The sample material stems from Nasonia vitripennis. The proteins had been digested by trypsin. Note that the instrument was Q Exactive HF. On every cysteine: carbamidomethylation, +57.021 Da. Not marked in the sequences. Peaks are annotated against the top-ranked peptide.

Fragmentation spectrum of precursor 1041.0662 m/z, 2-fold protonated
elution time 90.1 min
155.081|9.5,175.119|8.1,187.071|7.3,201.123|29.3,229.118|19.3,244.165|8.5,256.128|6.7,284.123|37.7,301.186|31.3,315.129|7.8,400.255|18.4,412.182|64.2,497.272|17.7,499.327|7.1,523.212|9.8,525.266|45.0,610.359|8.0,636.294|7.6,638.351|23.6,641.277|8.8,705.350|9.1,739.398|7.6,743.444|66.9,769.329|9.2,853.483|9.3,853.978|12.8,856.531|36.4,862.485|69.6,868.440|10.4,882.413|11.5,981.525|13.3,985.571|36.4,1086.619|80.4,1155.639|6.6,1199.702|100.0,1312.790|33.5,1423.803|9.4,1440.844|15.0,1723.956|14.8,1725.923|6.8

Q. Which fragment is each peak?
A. 244.165 (y2), 301.186 (y3), 400.255 (y4), 499.327 (y5), 743.444 (y7), 856.531 (y8), 985.571 (y9), 1086.619 (y10), 1199.702 (y11), 1312.790 (y12), 1440.844 (y13), 1723.956 (y16), 862.485 (y16(2+)), 229.118 (b2), 641.277 (b6), 769.329 (b7), 882.413 (b8), 853.483 (y16-H2O(2+)), 853.978 (y16-NH3(2+)), 201.123 (a2), 155.081 (int. PG), 187.071 (int. GE), 284.123 (int. EPG), 315.129 (int. GEQ), 412.182 (int. PGEQ), 525.266 (int. PGEQI), 638.351 (int. PGEQIL)

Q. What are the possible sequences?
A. DLEPGEQILTELPFVVGPK
Est. probability: 0.99
Alternatives: none in contention

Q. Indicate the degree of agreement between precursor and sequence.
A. Since the calculated m/z is 1041.0619, the error works out to +4.1 ppm.

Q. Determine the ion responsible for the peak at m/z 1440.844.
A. Assignment for m/z 1440.844: y13, i.e. the last 13 residues (QILTELPFVVGPK), charge 1+.

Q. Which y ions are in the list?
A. y2, y3, y4, y5, y7, y8, y9, y10, y11, y12, y13 and y16.